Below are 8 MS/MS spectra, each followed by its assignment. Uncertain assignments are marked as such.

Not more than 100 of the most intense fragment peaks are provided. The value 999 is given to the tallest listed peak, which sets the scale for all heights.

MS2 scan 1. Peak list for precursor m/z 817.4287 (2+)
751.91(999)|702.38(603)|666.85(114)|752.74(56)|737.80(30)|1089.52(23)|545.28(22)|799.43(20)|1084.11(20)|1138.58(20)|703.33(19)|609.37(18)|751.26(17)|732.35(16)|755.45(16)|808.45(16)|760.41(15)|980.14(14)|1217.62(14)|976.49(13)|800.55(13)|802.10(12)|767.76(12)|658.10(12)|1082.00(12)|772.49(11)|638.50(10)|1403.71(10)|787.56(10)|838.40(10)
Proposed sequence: (+229.16)-M(+15.99)LLEDELQDAVL
Confidence: probable
Annotation:
545.28,y5
666.85,b9++
976.49,b6
1089.52,b7
1217.62,b8
1403.71,b10

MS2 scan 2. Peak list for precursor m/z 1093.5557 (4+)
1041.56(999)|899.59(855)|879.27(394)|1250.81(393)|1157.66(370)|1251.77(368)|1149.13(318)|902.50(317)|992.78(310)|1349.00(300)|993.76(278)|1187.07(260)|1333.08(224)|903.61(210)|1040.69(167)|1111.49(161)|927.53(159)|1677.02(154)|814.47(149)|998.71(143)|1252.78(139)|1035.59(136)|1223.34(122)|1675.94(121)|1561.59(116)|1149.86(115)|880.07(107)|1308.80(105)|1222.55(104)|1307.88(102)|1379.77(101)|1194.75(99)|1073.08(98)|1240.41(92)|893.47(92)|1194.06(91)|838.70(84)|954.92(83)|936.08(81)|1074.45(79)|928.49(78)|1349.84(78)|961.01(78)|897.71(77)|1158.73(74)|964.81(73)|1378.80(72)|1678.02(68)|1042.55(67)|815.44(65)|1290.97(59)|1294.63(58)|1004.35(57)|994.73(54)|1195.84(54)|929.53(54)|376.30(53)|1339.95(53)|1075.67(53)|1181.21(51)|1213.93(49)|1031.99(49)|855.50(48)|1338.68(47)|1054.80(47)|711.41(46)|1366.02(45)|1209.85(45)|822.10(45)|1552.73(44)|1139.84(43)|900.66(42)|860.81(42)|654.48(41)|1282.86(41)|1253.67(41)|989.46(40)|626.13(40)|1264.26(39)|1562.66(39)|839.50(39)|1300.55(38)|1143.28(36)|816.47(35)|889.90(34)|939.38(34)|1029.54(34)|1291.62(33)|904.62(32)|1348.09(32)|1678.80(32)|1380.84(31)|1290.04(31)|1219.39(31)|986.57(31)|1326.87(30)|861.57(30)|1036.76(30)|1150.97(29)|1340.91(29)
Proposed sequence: (+229.16)-EFPIAN(+0.98)GDRQSPVDIDTGTAQHDPSLQPLLIC(+57.02)YDK(+229.16) selected as M+1
Confidence: probable
Annotation:
376.30,y1
654.48,y3
814.47,y4
815.44,y4 isotope
838.70,y12++
879.27,b14++
899.59,b23+++
902.50,b6
903.61,b6 isotope
927.53,y5
928.49,y5 isotope
1040.69,y6
1143.28,y18++
1194.06,y19++
1222.55,b21++
1250.81,y8
1251.77,y8 isotope
1307.88,y21++
1378.80,y9
1675.94,y12
1677.02,y12 isotope

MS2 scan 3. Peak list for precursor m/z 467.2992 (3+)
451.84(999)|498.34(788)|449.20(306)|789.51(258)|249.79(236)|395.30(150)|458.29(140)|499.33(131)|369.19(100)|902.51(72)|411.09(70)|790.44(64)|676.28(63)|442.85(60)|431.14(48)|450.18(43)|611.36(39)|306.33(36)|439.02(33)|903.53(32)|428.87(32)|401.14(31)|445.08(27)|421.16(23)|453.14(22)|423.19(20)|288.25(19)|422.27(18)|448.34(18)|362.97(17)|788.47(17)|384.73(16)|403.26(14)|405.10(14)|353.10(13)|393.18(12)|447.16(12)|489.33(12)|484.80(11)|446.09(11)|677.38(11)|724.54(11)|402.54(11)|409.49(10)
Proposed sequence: (+229.16)-AFLDLLPLIR
Confidence: secure
Annotation:
249.79,y4++
306.33,y5++
395.30,b5++
401.14,y3
442.85,b6-H2O++
451.84,b6++
498.34,y4
499.33,y4 isotope
611.36,y5
676.28,b4
677.38,b4 isotope
789.51,b5
790.44,b5 isotope
902.51,b6
903.53,b6 isotope

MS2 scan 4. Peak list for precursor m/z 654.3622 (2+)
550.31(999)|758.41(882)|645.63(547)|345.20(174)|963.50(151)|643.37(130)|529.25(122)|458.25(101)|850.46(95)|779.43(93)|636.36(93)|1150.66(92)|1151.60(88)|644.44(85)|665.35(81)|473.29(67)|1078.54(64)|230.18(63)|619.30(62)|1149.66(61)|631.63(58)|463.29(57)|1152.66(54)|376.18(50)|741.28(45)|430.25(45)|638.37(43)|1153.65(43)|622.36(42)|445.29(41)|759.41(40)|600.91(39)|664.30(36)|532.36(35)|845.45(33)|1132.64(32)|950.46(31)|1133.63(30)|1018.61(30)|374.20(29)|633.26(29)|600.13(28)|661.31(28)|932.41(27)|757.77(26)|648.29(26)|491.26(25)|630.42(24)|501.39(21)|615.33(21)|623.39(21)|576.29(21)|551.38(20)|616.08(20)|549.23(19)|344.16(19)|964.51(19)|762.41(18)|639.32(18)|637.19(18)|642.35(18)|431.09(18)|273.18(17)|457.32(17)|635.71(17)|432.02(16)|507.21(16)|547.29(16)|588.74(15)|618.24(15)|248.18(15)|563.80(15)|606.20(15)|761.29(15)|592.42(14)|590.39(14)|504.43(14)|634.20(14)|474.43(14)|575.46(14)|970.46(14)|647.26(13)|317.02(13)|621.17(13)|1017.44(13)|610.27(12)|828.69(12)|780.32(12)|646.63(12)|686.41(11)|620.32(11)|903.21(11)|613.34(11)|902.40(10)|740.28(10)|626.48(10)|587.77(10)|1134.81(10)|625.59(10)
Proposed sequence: (+229.16)-DLANN(+0.98)SSK(+229.16)
Confidence: secure
Annotation:
345.20,b1
376.18,y1
430.25,a2
445.29,y2-H2O
458.25,b2
463.29,y2
501.39,a3
529.25,b3
532.36,y3-H2O
550.31,y3
551.38,y3 isotope
615.33,a4
643.37,b4
645.63,precursor-H2O++
648.29,y4-NH3
665.35,y4
741.28,b5-NH3
758.41,b5
759.41,b5 isotope
779.43,y5
780.32,y5 isotope
845.45,b6
850.46,y6
932.41,b7
963.50,y7
964.51,y7 isotope

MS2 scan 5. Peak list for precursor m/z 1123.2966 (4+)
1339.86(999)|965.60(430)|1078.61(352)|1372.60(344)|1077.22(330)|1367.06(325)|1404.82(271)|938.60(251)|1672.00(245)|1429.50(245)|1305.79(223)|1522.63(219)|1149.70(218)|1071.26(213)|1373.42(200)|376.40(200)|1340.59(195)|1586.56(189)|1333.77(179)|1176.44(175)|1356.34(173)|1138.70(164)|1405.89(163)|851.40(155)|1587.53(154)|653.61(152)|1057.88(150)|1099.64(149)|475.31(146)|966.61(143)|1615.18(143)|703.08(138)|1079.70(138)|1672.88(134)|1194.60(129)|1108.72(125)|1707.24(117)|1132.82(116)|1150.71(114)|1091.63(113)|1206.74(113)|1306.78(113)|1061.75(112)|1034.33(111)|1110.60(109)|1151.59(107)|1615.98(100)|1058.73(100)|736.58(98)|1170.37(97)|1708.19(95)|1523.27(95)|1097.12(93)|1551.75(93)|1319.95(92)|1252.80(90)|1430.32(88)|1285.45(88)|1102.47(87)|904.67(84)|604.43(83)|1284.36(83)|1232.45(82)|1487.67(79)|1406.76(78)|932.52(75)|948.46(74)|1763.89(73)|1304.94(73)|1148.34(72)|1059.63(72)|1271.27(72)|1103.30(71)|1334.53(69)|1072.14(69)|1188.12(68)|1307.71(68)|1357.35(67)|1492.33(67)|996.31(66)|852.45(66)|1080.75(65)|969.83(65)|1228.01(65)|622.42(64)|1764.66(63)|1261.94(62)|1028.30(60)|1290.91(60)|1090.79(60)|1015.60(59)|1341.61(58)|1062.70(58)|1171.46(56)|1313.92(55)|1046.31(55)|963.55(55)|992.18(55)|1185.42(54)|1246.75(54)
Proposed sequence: (+229.16)-GILGYTEDQVVSC(+57.02)DFNSNS(-18.01)HSSTFDAGAGIALNDNFVK(+229.16)
Confidence: outside chance
Not ruled out: (+229.16)-GILGYTEDQVVSC(+57.02)DFNSNSHSSTFD(-18.01)AGAGIALNDNFVK(+229.16) (outside chance); (+229.16)-GILGYTEDQVVSC(+57.02)DFNSNSHS(-18.01)STFDAGAGIALNDNFVK(+229.16) (outside chance); (+229.16)-GILGYTEDQVVSC(+57.02)DFNS(-18.01)NSHSSTFDAGAGIALNDNFVK(+229.16) (outside chance)
Annotation (first sequence):
376.40,y1
475.31,y2
604.43,y3-H2O
622.42,y3
703.08,b11++
736.58,y4
851.40,y5
852.45,y5 isotope
963.55,b7
965.60,y6
966.61,y6 isotope
1078.61,y7 or b8
1097.12,y19++
1149.70,y8
1150.71,y8 isotope
1206.74,b9
1232.45,y22++
1252.80,b21-H2O++
1305.79,b10
1306.78,b10 isotope
1404.82,b11
1405.89,b11 isotope
1429.50,b24++
1522.63,b26++
1586.56,b28++
1615.18,b29++
1707.24,y30++ or b31++

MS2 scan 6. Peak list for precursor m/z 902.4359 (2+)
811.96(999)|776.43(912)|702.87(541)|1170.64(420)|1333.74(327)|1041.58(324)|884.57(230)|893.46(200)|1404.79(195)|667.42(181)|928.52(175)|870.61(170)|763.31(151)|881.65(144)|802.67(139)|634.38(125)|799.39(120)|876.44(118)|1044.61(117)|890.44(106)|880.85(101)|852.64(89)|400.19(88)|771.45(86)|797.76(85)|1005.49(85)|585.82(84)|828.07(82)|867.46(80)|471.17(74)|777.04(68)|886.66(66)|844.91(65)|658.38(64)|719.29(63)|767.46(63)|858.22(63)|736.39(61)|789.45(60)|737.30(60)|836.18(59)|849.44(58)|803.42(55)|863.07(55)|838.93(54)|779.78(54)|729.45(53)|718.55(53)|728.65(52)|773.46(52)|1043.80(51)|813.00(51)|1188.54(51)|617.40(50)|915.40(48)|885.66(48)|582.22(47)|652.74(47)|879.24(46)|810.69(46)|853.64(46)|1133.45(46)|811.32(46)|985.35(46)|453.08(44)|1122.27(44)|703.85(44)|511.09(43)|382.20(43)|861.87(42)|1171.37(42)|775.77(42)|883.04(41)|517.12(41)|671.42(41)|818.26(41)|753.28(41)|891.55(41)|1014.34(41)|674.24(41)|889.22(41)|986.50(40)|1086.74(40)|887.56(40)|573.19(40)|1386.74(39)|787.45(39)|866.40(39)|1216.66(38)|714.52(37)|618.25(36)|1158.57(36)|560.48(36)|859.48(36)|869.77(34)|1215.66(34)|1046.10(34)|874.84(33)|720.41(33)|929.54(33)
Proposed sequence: (+229.16)-AELQGAEIEYAM(+15.99)AY
Confidence: secure
Annotation:
382.20,y3-H2O
400.19,y3
471.17,y4
634.38,y5
671.42,b4
763.31,y6
771.45,a6
799.39,b6
876.44,y7
893.46,precursor-H2O++
928.52,b7
929.54,b7 isotope
1005.49,y8
1041.58,b8
1133.45,y10
1170.64,b9
1333.74,b10
1386.74,b11-H2O
1404.79,b11

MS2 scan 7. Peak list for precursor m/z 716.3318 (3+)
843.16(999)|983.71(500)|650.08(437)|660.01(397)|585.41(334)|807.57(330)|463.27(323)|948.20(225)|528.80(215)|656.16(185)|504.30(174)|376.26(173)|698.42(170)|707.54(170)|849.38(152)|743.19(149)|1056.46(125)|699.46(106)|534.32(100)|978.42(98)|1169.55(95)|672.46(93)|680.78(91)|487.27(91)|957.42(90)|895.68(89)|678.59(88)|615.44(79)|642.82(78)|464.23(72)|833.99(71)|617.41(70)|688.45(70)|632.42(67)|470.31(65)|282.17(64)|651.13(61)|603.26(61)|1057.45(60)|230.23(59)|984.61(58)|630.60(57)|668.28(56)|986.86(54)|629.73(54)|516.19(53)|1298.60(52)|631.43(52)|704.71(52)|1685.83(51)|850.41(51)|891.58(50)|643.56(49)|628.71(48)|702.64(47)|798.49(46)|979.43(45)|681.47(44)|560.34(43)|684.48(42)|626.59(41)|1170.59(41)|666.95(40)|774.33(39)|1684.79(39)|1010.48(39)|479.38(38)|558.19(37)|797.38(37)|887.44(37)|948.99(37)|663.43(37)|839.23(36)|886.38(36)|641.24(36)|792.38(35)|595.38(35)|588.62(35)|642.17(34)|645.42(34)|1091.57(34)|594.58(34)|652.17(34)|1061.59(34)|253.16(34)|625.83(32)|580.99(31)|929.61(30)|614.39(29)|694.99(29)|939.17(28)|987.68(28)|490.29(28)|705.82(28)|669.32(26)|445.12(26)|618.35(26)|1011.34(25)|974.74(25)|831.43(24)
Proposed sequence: (+229.16)-DFC(+57.02)GTM(+15.99)VIEGEEAPIAY
Confidence: probable
Annotation:
253.16,y2
463.27,y4
528.80,b7++
534.32,y5
585.41,b8++
645.42,y6-H2O
650.08,b9++
663.43,y6
678.59,b10++
743.19,b11++
774.33,y7-H2O
807.57,b12++
831.43,y8-H2O
843.16,b13++
849.38,y8
850.41,y8 isotope
891.58,b14++
948.20,b15++
957.42,b6
978.42,y9
979.43,y9 isotope
983.71,b16++
1056.46,b7
1057.45,b7 isotope
1091.57,y10
1169.55,b8
1170.59,b8 isotope
1298.60,b9
1684.79,b13

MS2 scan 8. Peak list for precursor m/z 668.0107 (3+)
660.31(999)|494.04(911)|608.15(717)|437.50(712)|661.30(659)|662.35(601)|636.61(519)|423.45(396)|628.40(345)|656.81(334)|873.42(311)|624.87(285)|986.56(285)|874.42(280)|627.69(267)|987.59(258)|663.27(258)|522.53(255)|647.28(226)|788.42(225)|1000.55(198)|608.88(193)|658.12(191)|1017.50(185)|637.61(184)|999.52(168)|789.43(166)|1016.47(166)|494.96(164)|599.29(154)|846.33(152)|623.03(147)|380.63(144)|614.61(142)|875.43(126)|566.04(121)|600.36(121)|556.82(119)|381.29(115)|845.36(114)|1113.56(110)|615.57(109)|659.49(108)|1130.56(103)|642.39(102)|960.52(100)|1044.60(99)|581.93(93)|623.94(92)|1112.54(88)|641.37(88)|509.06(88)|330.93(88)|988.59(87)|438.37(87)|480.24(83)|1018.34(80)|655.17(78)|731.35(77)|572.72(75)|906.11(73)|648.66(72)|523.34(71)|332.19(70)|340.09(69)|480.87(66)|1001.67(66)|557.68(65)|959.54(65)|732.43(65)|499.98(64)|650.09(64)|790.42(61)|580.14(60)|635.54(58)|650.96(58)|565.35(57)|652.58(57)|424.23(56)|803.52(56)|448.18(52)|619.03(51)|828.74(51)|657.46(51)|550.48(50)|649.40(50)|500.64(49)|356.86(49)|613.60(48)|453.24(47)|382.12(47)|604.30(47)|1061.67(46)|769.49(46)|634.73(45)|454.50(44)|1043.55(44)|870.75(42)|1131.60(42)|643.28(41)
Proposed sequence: (+229.16)-TM(+15.99)ANPIIGNGGAPDTTAR
Confidence: secure
Annotation:
423.45,y9++
448.18,y4
480.24,y10++
509.06,y11++
565.35,y12++
608.15,b10++
636.61,b11++
660.31,y6
731.35,y7
788.42,y8
845.36,y9
873.42,b6
959.54,y10
986.56,b7
1016.47,y11
1043.55,b8
1112.54,y12-NH3

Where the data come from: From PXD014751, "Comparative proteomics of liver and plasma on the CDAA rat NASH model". The analysed material came from Rattus norvegicus. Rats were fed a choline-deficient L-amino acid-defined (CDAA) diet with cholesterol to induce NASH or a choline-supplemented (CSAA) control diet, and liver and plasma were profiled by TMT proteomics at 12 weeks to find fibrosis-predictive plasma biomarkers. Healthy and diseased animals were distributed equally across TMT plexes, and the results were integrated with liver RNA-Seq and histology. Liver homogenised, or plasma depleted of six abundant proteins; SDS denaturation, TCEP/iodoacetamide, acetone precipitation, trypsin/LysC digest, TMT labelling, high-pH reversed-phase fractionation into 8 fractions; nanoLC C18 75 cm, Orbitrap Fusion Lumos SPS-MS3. The sample: strain: Han Wistar (RjHan:WI); time: 12 weeks on diet; diet: CDAA and CSAA animals mixed in one TMT plex. The peptides come from proteins digested with trypsin. The instrument in this experiment was Orbitrap Fusion Lumos; ions were fragmented by CID. The fragment scans are low resolution (about ±0.5 m/z).